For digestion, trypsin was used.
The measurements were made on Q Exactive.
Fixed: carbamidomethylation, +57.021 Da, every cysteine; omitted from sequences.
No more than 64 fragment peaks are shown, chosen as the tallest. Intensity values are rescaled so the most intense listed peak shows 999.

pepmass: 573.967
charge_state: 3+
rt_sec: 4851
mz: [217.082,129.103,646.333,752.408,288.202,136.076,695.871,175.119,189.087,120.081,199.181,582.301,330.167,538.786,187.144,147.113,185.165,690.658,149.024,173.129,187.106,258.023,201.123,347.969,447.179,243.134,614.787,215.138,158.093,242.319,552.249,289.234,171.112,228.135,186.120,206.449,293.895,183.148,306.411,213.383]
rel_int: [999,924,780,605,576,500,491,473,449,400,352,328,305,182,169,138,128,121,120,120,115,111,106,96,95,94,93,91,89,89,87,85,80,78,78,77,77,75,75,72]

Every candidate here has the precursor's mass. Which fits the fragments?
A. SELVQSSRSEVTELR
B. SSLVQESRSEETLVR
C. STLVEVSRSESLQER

Candidate A, SELVQSSRSEVTELR.

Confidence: confident
Peak labels: y1 +R 175.119, y2 +L 288.202, y9^2+ 538.786, y10^2+ +S 582.301, y11^2+ +Q 646.333, y12^2+ +V 695.871, y13^2+ +L 752.408, b2 +SE 217.082, b3 +L 330.167, y1-NH3 158.093, a2 189.087, int VT-CO 173.129, int VT 201.123, int EL-CO 215.138, int VQ 228.135, int EL 243.134